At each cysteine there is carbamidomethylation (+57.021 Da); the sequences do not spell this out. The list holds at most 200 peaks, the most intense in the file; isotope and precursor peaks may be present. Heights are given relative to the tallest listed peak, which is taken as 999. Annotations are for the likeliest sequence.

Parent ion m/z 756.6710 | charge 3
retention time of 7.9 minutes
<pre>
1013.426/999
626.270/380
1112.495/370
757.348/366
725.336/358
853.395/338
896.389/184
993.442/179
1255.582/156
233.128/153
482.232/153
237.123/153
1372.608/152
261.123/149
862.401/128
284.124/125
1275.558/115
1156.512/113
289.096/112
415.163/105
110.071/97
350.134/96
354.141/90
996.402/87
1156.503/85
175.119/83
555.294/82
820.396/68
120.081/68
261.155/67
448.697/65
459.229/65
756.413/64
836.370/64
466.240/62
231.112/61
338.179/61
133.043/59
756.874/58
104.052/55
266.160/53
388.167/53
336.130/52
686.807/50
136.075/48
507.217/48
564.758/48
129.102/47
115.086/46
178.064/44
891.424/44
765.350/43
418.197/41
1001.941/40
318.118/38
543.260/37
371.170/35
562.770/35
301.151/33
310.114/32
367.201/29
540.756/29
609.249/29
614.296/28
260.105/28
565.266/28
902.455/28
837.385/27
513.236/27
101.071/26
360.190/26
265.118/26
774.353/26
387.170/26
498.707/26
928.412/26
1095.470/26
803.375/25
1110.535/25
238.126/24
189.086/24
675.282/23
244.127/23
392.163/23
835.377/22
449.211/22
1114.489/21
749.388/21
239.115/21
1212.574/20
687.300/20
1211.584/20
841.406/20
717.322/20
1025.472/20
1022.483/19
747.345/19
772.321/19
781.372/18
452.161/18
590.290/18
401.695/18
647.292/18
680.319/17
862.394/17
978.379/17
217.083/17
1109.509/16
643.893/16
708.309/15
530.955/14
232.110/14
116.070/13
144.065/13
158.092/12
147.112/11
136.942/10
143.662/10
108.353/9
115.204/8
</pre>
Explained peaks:
m/z 101.071: imm Q
m/z 104.052: imm M
m/z 110.071: imm H
m/z 133.043: imm C(cam)
m/z 136.075: imm Y
m/z 158.092: y1-NH3
m/z 175.119: y1
m/z 189.086: a2
m/z 217.083: b2
m/z 232.110: int(VC-CO)
m/z 233.128: int(PY-CO)
m/z 239.115: int(TH)
m/z 260.105: int(VC)
m/z 261.123: int(PY)
m/z 266.160: int(HK)
m/z 284.124: int(PGE)
m/z 289.096: int(CQ)
m/z 336.130: b3-H2O
m/z 338.179: y2
m/z 354.141: b3
m/z 360.190: int(PYV)
m/z 392.163: int(MPY)
m/z 415.163: int(PGEM)
m/z 448.697: b8^2
m/z 449.211: y3-NH3
m/z 452.161: int(CQY)
m/z 466.240: y3
m/z 482.232: b4
m/z 498.707: y7-NH3^2
m/z 507.217: y7^2
m/z 609.249: y4-NH3
m/z 626.270: y4
m/z 675.282: int(PGEMPY)
m/z 686.807: y10^2
m/z 708.309: b12^2
m/z 725.336: y5
m/z 747.345: b7-H2O
m/z 765.350: b7
m/z 836.370: y6-NH3
m/z 853.395: y6
m/z 896.389: b8
m/z 993.442: b9
m/z 996.402: y7-NH3
m/z 1013.426: y7
m/z 1095.470: y8-NH3
m/z 1112.495: y8
m/z 1156.512: b10
m/z 1255.582: b11
m/z 1275.558: y9
m/z 1372.608: y10
What it could be:
* DTHKPGEMPYVCQVCQYR	99%
PTMs: only the fixed ones; Molecular formula: C96H146N28O30S3; Monoisotopic mass: 2266.9922 Da; Error: -0.4 ppm; Share of listed intensity explained: 66%; Bond coverage: 14 of 17; Residues the ladder does not order: D1-T2, P5-E7

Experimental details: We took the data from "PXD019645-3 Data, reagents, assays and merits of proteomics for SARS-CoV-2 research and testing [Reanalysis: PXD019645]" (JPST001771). Recorded for this sample: material: cells. The digesting enzyme was trypsin. These spectra were measured on Orbitrap Fusion Lumos.